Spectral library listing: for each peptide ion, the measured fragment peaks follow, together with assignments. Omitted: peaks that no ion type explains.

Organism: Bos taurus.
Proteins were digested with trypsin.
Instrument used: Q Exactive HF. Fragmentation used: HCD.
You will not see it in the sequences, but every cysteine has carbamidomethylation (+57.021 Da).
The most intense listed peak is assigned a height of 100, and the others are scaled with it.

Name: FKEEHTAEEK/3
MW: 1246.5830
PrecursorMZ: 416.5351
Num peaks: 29
110.072 55 immonium H
120.081 100 immonium F
129.102 83 y1-H2O
130.085 15 y1-NH3
147.113 31 y1
201.088 6 AE internal
258.147 23 y2-H2O
267.109 7 EH internal
276.159 11 y2
336.159 6 b5++
357.674 9 y6++
387.188 12 y3-H2O
405.202 7 y3
410.532 13 parent-H2O+++
413.193 9 b7-H2O++
476.236 16 y4
477.716 13 b8-H2O++
478.211 7 b8-NH3++
486.718 13 b8++
541.762 11 y9-H2O++
542.257 9 y9-NH3++
550.764 18 y9++
577.276 28 y5
671.322 8 b5
714.348 13 y6
825.383 11 b7-H2O
843.390 10 b7
954.413 10 b8-H2O
972.430 10 b8
Match confidence: almost certain

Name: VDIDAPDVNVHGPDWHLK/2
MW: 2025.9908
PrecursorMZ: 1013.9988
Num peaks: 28
110.071 15 immonium H
215.102 30 b2
260.195 14 y2
313.186 15 VNV internal
329.144 25 DVN internal
344.143 17 DID internal
415.180 16 DIDA internal
426.196 14 PDVN internal
443.216 32 b4
514.250 16 b5
525.263 14 PDVNV internal
536.268 33 y9-NH3++
583.334 33 y4
757.378 54 y13++
792.896 28 y14++
795.416 17 y6
850.409 13 y15++
852.436 71 y7
906.948 12 y16++
989.491 59 y8
1004.990 15 parent-H2O++
1088.563 22 y9
1175.562 13 b11
1202.601 27 y10
1301.671 19 y11
1444.668 16 b14
1513.750 100 y13
1699.824 16 y15
Match confidence: almost certain

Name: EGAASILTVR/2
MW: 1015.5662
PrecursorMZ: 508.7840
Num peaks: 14
159.075 11 a2
169.060 15 b2-H2O
175.119 53 y1
187.071 32 b2
240.097 15 b3-H2O
258.108 17 b3
274.186 9 y2
311.136 14 b4-H2O
375.234 30 y3
488.318 78 y4
601.402 50 y5
688.433 100 y6
759.469 46 y7
830.515 12 y8
Match confidence: highly likely